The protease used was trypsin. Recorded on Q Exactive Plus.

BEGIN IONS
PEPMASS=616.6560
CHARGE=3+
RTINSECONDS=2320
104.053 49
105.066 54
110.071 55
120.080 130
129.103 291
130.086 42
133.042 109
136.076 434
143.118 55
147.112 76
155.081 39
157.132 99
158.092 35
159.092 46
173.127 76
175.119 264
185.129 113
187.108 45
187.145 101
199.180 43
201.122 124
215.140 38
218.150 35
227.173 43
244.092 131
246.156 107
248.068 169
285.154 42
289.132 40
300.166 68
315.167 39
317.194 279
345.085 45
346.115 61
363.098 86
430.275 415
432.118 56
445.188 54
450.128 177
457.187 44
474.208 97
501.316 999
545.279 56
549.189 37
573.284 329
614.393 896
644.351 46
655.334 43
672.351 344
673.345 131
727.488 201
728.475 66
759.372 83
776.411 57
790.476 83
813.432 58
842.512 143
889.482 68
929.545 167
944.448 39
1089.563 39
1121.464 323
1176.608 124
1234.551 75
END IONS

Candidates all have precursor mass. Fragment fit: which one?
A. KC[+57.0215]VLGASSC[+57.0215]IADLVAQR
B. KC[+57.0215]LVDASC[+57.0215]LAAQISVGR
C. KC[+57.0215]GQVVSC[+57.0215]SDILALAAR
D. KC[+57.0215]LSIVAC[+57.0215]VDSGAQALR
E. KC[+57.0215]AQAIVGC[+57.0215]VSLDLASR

Answer: C

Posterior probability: 0.99
Explained peaks: imm(C(cam)) = 133.042; int LA-CO = 157.132; y1-NH3 = 158.092; y1 = 175.119; int LA = 185.129; int VS = 187.108; int IL-CO = 199.180; int IL = 227.173; y2 = 246.156; int SC[+57.0215] = 248.068; int GQV = 285.154; b2 = 289.132; y3-NH3 = 300.166; y3 = 317.194; int C[+57.0215]SD-H2O = 345.085; int C[+57.0215]GQ = 346.115; int C[+57.0215]SD = 363.098; y4 = 430.275; int C[+57.0215]GQV = 445.188; int SC[+57.0215]SD = 450.128; b4-NH3 = 457.187; b4 = 474.208; y5 = 501.316; y10²⁺ = 545.279; b5 = 573.284; y6 = 614.393; a6 = 644.351; b6-NH3 = 655.334; b6 = 672.351; y7 = 727.488; b7 = 759.372; y8 = 842.512; y9 = 929.545; y10 = 1089.563; b10 = 1121.464; y11 = 1176.608; b11 = 1234.551